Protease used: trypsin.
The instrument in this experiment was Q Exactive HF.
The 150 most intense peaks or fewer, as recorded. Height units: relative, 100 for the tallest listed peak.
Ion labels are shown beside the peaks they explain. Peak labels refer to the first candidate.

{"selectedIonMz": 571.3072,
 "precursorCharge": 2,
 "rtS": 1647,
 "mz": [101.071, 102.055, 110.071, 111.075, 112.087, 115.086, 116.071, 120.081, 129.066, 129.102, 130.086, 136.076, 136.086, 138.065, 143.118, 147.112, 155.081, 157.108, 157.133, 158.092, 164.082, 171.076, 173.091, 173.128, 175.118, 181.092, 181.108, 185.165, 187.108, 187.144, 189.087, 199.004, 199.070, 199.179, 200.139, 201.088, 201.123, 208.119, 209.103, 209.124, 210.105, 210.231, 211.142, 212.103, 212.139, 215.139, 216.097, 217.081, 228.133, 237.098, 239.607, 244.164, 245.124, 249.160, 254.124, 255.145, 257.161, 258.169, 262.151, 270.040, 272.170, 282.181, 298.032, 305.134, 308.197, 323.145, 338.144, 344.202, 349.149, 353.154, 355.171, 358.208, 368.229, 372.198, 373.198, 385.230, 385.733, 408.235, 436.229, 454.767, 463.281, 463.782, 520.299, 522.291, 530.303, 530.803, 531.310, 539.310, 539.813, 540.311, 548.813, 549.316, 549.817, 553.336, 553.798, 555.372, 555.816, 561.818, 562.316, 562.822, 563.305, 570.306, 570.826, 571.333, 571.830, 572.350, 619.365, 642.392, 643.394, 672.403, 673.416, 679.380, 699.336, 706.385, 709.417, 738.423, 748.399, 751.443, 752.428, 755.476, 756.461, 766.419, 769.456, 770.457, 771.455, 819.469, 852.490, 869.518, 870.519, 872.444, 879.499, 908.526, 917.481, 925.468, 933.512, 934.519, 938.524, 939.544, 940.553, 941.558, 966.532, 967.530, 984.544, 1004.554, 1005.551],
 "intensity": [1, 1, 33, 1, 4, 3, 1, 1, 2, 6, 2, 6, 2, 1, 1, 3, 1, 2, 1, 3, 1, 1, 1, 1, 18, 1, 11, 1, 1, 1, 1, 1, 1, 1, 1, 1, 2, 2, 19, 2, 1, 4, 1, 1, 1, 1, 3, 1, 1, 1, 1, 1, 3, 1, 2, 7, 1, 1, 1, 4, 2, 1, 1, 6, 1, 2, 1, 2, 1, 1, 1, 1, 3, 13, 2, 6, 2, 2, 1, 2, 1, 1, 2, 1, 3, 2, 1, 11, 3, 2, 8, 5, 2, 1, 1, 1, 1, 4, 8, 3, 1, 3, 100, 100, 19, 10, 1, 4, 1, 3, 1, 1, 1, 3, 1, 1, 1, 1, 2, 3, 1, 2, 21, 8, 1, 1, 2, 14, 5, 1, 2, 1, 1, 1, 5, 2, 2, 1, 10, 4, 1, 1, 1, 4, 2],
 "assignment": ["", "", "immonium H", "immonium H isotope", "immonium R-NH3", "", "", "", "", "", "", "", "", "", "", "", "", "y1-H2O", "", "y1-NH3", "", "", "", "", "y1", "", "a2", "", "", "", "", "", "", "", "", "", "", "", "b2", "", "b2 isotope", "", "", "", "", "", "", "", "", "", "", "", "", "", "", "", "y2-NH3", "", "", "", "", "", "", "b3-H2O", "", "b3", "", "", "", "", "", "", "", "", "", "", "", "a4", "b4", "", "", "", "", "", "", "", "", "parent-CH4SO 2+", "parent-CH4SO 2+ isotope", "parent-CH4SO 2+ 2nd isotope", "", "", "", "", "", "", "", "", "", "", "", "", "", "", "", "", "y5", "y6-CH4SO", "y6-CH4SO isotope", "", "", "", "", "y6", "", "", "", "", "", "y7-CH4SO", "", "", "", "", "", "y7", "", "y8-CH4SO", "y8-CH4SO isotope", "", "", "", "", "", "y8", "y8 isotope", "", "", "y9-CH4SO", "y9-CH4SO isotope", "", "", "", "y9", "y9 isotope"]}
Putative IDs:
1. HANISVM[Oxidation]VVR: 0.90
Formula: C48H84N16O14S
Mass error: -6.6 ppm
Share of listed intensity explained: 28%
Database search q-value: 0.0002
Order taken from the database: V6-V9